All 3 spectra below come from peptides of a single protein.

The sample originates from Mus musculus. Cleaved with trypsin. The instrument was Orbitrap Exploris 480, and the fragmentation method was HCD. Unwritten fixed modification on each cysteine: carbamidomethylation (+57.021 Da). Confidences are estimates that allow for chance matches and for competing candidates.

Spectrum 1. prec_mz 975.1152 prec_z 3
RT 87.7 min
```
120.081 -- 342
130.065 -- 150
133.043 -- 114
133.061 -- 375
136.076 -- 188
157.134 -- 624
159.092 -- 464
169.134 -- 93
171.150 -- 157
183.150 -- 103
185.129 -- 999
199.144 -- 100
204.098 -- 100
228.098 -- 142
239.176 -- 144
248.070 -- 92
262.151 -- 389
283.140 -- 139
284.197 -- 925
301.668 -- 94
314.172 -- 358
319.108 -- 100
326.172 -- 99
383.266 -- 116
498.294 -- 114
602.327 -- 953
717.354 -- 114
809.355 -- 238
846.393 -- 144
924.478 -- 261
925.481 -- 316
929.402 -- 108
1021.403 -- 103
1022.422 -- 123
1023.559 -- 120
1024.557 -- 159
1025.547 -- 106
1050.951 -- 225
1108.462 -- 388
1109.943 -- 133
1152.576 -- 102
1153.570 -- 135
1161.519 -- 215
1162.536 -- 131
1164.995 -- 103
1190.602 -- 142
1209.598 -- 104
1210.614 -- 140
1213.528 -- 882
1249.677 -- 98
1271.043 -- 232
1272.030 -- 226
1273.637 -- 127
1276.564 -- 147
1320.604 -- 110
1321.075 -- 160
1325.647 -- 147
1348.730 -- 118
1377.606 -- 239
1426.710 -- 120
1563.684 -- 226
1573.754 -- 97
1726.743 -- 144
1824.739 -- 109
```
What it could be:
#1 AIVVDPLN(+0.98)GWMYWTDWEEDPKDSR | confident, 99%
Matched peaks: imm(Y) = 136.076 | a2 = 157.134 | imm(W) = 159.092 | int VV-CO = 171.150 | b2 = 185.129 | int VV = 199.144 | y2 = 262.151 | b3 = 284.197 | y5 2+ = 301.668 | int VVD = 314.172 | int DPL = 326.172 | b4 = 383.266 | b5 = 498.294 | y5 = 602.327 | y6 = 717.354 | y7 = 846.393 | y14 2+ = 929.402 | y15 2+ = 1022.422 | y16 2+ = 1050.951 | y17 2+ = 1108.462 | y9 = 1161.519 | y18 2+ = 1164.995 | y19 2+ = 1213.528 | y20 2+ = 1271.043 | y10 = 1276.564 | y11 = 1377.606 | y12 = 1563.684 | y13 = 1726.743

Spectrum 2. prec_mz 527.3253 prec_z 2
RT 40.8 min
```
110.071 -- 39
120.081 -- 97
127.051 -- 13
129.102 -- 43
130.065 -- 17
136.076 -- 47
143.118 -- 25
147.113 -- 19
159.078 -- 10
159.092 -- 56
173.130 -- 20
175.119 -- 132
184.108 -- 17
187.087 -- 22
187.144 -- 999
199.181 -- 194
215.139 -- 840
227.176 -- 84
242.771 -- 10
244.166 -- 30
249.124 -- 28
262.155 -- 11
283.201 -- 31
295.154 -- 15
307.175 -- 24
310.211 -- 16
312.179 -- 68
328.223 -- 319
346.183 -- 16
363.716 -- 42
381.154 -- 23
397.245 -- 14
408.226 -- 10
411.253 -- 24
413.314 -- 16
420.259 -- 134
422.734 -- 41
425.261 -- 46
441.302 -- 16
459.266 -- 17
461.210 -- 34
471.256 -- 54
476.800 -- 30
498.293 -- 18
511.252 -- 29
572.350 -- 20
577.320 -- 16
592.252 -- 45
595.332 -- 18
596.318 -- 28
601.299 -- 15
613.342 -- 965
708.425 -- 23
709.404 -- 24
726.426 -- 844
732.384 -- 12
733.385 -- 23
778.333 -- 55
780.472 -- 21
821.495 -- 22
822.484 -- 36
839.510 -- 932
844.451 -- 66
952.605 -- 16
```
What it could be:
#1 TLLISTLHR | confident, 99%
Matched peaks: imm(H) = 110.071 | y1 = 175.119 | a2 = 187.144 | int LL-CO = 199.181 | b2 = 215.139 | int LL = 227.176 | y2-NH3 = 295.154 | y5 2+ = 307.175 | b3-H2O = 310.211 | y2 = 312.179 | b3 = 328.223 | y6 2+ = 363.716 | y7-H2O 2+ = 411.253 | y7 2+ = 420.259 | y3 = 425.261 | y8 2+ = 476.800 | y5-H2O = 595.332 | y5-NH3 = 596.318 | y5 = 613.342 | y6-NH3 = 709.404 | y6 = 726.426 | y7-H2O = 821.495 | y7-NH3 = 822.484 | y7 = 839.510

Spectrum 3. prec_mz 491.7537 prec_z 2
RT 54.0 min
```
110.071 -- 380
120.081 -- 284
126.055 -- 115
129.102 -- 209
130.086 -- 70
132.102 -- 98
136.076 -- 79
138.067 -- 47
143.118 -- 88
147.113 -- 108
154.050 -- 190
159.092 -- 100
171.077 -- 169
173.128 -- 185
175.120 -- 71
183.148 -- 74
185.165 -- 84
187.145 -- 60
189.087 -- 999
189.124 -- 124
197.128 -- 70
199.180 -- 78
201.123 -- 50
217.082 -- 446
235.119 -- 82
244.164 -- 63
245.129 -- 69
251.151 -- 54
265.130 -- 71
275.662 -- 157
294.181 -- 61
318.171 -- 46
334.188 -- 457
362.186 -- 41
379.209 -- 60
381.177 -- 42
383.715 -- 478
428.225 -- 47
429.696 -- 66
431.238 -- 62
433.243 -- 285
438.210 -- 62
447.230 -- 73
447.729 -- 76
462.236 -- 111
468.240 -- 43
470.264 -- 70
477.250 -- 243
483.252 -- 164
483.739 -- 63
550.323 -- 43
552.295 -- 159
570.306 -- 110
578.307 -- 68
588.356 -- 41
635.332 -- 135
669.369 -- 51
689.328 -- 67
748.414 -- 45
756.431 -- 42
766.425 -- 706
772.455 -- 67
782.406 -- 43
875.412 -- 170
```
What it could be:
#1 SEPVHPFGL | confident, 99%
Matched peaks: imm(H) = 110.071 | imm(F) = 120.081 | y1 = 132.102 | a2 = 189.087 | y2 = 189.124 | int PV = 197.128 | b2 = 217.082 | int HP = 235.119 | int PF = 245.129 | int PVH = 334.188 | y7 2+ = 383.715 | int PVHP = 431.238 | y4 = 433.243 | y5 = 570.306 | int PVHPF = 578.307 | int PVHPFG = 635.332 | y6 = 669.369 | y7 = 766.425

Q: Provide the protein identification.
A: Prolow-density lipoprotein receptor-related protein 1 (Lrp1, Q91ZX7).